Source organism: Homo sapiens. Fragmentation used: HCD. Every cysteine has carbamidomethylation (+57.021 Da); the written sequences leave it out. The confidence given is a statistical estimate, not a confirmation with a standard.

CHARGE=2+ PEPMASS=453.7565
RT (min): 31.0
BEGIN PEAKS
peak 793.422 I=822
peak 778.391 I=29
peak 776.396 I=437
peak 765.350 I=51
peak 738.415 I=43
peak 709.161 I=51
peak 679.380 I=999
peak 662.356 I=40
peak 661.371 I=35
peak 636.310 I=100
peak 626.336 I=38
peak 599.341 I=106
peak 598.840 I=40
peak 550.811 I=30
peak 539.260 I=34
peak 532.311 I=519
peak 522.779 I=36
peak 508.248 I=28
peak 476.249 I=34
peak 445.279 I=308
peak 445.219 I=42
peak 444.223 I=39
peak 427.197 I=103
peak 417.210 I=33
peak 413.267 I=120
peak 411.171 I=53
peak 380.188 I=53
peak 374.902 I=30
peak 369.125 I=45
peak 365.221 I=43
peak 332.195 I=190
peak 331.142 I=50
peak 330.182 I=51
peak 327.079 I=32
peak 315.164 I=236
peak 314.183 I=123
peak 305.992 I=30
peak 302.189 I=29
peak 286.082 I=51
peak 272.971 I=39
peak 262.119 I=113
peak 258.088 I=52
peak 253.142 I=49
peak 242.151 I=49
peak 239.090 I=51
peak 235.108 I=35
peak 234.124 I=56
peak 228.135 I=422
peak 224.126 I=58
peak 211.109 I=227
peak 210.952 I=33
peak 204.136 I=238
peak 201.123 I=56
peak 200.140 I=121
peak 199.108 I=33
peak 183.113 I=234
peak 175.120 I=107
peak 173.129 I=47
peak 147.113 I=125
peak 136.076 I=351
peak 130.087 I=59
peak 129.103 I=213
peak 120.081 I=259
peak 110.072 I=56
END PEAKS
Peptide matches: {"INFSLQGK": "80%", "LNFSLQGK": "15%"}
Labelled peaks, taking the likeliest candidate: {"y6": 679.380, "y7": 793.422, "y5": 532.311, "y7-NH3": 776.396, "b2": 228.135, "y4": 445.279, "F immonium": 120.081, "y2": 204.136, "y3-NH3": 315.164, "int SL-H2O": 183.113, "b2-NH3": 211.109, "y1-H2O": 129.103, "y3": 332.195, "y1": 147.113, "y3-H2O": 314.183, "a2": 200.140, "int NF": 262.119, "y1-NH3": 130.087, "int SL": 201.123, "int NF-CO": 234.124, "int LQ": 242.151, "int SL-CO": 173.129, "y6-NH3": 662.356, "b4-H2O": 444.223, "y6-H2O": 661.371, "int FS": 235.108, "int FSLQ": 476.249}